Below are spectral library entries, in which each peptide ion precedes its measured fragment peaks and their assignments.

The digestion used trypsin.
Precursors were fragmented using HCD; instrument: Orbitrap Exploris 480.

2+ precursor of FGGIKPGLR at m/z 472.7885
> (115.087 191)
> (120.081 486) Imm-F
> (129.102 724)
> (136.076 731)
> (156.077 300)
> (175.119 506) y1
> (181.097 260)
> (187.144 275)
> (201.123 493)
> (205.097 185) b2
> (215.139 200)
> (227.103 385)
> (228.136 168) int(GGI)
> (229.120 584)
> (229.156 618)
> (230.158 620)
> (247.111 272)
> (256.166 262)
> (259.143 394)
> (262.118 354) b3
> (288.203 226) y2
> (292.129 316)
> (336.165 182)
> (342.178 172)
> (347.210 280)
> (360.191 250)
> (371.246 259)
> (399.255 188) y8++
> (399.755 896)
> (428.274 258)
> (442.278 999) y4
> (445.299 296)
> (446.289 845)
> (455.286 235)
> (456.264 237)
> (457.243 222)
> (570.374 352) y5
> (571.376 511)
> (741.483 216)
> (798.503 314)
Probability: 0.99

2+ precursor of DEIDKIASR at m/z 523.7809
> (129.066 64)
> (129.102 159)
> (136.076 77)
> (175.119 83) y1
> (182.081 63)
> (207.113 95)
> (215.139 74)
> (217.082 192) a2
> (217.119 999)
> (235.106 156)
> (236.111 166)
> (244.093 63)
> (244.130 103) int(DK)
> (245.077 457) b2
> (246.146 72)
> (279.098 85)
> (279.135 114)
> (287.686 58) y5++
> (288.156 136)
> (289.159 157)
> (307.147 75)
> (333.189 227) y3
> (345.203 91) y6++
> (376.214 62)
> (400.193 64)
> (401.743 344) y7++
> (446.273 315) y4
> (457.259 130) y8-H2O++
> (466.265 194) y8++
> (474.228 92)
> (495.341 71)
> (514.774 130) parent-H2O++
> (515.267 149) parent-NH3++
> (574.368 311) y5
> (633.338 74)
> (689.396 695) y6
> (717.415 108)
> (802.479 266) y7
> (803.462 79)
> (810.396 103)
Probability: 0.99